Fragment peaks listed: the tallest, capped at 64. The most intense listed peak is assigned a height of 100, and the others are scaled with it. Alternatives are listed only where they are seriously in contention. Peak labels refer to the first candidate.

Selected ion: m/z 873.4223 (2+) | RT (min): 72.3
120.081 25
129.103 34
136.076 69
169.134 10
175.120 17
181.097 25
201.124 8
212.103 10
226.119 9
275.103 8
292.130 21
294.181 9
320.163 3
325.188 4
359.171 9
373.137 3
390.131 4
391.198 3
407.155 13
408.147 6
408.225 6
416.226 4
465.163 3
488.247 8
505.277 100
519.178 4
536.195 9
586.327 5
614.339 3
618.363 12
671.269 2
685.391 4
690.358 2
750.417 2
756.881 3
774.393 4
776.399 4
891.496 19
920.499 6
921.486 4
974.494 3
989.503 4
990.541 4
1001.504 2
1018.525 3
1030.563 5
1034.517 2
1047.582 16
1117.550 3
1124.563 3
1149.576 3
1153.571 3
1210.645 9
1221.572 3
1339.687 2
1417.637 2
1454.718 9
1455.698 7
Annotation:
mz,ion
120.081,immonium F
129.103,y1-18
136.076,immonium Y
212.103,PN internal
275.103,b2-17
292.130,b2
294.181,y2
320.163,YGV internal
325.188,IPN internal
359.171,PNF internal
373.137,QDE internal
390.131,b3-17
391.198,y3-17
407.155,b3
408.225,y3
465.163,DEYG internal
488.247,y4-17
505.277,y4
536.195,b4
618.363,y5
891.496,y8
1030.563,y10-17
1047.582,y10
1210.645,y11
1339.687,y12
1454.718,y13
Shortlist:
  YQDEYGVSSVIPNFK (near certain)
Modifications: none; Molecular formula: C80H116N18O26; Calculated monoisotopic mass: 1744.8308 Da; Share of listed intensity explained: 72%; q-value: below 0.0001; Source protein: E3 ubiquitin-protein ligase RNF138 (Rnf138, Q9CQE0); Protein positions: 108-122; Stretches of unproven order: Y1-Q2, G6-V7, S8-V10, F14-K15

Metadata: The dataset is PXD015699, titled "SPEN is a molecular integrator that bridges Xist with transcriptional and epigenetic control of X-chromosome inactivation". Material from Mus musculus was analysed. Proteolytic enzyme: trypsin. Instrument: Q Exactive HF-X, HCD.